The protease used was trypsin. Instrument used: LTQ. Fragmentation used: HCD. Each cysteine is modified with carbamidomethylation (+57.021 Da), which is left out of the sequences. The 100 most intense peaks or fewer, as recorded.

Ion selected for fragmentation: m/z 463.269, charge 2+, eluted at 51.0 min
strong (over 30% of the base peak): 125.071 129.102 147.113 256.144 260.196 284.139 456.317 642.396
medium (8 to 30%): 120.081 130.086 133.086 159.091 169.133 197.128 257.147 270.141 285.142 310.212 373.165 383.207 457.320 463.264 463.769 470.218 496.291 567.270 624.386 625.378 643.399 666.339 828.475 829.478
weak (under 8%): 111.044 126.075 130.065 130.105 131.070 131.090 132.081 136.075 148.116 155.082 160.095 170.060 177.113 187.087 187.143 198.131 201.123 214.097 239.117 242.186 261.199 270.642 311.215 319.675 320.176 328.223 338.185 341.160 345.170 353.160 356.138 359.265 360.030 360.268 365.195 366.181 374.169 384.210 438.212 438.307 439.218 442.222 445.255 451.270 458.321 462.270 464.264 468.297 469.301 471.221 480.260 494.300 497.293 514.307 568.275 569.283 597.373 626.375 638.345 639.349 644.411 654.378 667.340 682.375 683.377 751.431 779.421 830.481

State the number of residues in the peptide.
7 residues.

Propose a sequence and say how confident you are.
#1 PWWPVLK (confidence 99%)

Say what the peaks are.
y1+ 147.113, y2+ 260.196, y3+ 359.265, y4+ 456.317, y5+ 642.396, y6+ 828.475, b2+ 284.139, b3+ 470.218, b4+ 567.270, b5+ 666.339, b6+ 779.421, y1-H2O+ 129.102, y1-NH3+ 130.086, y2-H2O+ 242.186, y4-H2O+ 438.307, a2+ 256.144, a3+ 442.222, a5+ 638.345, a6+ 751.431, prec++ 463.264, int PV-CO 169.133, int PV 197.128, int PVL 310.212, int WW-CO 345.170, int WW 373.165, int WPV 383.207, int WPVL 496.291, int WWPV 569.283, immonium W 159.091, y1-H2O+ isotope 130.105, y1-NH3+ isotope 131.090, y1+ isotope 148.116, immonium W isotope 160.095, int PV isotope 198.131, a2+ isotope 257.147, y2+ isotope 261.199, b2+ isotope 285.142, int PVL isotope 311.215, y3+ isotope 360.268, int WW isotope 374.169, int WPV isotope 384.210, y4+ isotope 457.320, y4+ 2nd isotope 458.321, prec++ isotope 463.769, b3+ isotope 471.221, int WPVL isotope 497.293, b4+ isotope 568.275, a5+ isotope 639.349, y5+ isotope 643.399, b5+ isotope 667.340, y6+ isotope 829.478, y6+ 2nd isotope 830.481

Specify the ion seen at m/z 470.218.
For m/z 470.218, the assignment is b3+: the first 3 residues (PWW), charge 1+.

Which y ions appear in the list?
y1, y2, y3, y4, y5 and y6.

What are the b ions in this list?
b2, b3, b4, b5 and b6.

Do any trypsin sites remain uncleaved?
The peptide contains none.